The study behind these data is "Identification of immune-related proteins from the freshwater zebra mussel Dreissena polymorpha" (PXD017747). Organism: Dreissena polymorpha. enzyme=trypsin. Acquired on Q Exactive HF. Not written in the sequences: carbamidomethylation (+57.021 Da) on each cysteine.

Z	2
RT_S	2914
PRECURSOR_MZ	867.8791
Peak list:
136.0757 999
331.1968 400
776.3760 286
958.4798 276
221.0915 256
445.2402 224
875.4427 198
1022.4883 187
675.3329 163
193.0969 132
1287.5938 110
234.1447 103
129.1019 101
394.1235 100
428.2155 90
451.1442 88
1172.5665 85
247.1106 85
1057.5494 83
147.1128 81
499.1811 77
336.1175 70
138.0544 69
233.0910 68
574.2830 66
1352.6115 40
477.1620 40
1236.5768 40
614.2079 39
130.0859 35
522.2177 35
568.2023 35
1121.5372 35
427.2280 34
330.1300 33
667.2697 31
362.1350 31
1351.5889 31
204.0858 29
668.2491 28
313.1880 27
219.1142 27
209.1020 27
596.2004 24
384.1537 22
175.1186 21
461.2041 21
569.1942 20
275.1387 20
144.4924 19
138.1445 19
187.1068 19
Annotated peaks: y1 = 147.1128, y2 = 234.1447, y3 = 331.1968, y4 = 445.2402, y5 = 574.2830, y6 = 675.3329, y7 = 776.3760, y8 = 875.4427, y9 = 1022.4883, y10 = 1121.5372, y11 = 1236.5768, y12 = 1351.5889, b2 = 221.0915, b3 = 384.1537, b4 = 499.1811, b5 = 614.2079, y1-H2O = 129.1019, y1-NH3 = 130.0859, y3-H2O = 313.1880, y4-H2O = 427.2280, y4-NH3 = 428.2155, y9-CH4SO = 958.4798, y10-CH4SO = 1057.5494, b5-H2O = 596.2004, a2 = 193.0969, int(VM(ox)-CO) = 219.1142, int(VM(ox)) = 247.1106, int(DDV) = 330.1300, int(GYD) = 336.1175, int(DVM(ox)) = 362.1350, int(YDD) = 394.1235, int(GYDD) = 451.1442, int(DVM(ox)V) = 461.2041, int(DDVM(ox)) = 477.1620, Y immonium = 136.0757
Best candidate: YGYDDVM(ox)VTTENPSK [99%]
Molecular formula: C74H111N17O29S
Explained intensity: 87%
Protein's organism: Dreissena polymorpha